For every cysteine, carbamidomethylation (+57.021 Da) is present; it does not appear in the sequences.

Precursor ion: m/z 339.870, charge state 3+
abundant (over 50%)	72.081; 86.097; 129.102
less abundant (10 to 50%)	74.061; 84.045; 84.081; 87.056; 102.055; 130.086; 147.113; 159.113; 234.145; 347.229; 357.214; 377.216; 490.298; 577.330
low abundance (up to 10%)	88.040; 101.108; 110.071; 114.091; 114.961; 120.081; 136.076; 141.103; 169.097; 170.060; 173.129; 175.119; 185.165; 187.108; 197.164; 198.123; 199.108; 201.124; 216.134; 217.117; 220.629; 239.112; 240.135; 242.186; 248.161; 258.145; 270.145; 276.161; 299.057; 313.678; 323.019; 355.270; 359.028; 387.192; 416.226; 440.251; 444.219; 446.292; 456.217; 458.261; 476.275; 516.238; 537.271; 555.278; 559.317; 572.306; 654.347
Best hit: KEVTNVISK
Confidence: confident
Modified residues: none
Molecular formula: C44H80N12O15
Calculated mass: 1016.5866 Da
Explained intensity: 70%
Protein match: Myosin light chain kinase, smooth muscle (MYLK, Q15746)
Protein positions: 273-281
Species: Homo sapiens
Measured neutral mass: 1016.588 Da
Annotation:
ion	m/z
immonium V	72.081
y1++	74.061
immonium E-H2O	84.045
immonium K-NH3	84.081
immonium L/I	86.097
immonium N	87.056
a1+	101.108
immonium E	102.055
y1-H2O+	129.102
y1-NH3+	130.086
y1+	147.113
internal VT-CO	173.129
internal VT	201.124
y2-H2O+	216.134
y2-NH3+	217.117
b4-H2O++	220.629
y2+	234.145
b2-H2O+	240.135
b2+	258.145
y3+	347.229
b3+	357.214
b4-H2O+	440.251
b4+	458.261
b5-NH3+	555.278
b5+	572.306
b6-NH3+	654.347

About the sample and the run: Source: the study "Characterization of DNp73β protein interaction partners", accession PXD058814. The sample was taken from Homo sapiens. Sample details: strain: Saos-2; material: cells; extract: co-immunoprecipitate. Proteolysis: trypsin. Run on Q Exactive HF, fragmented with HCD.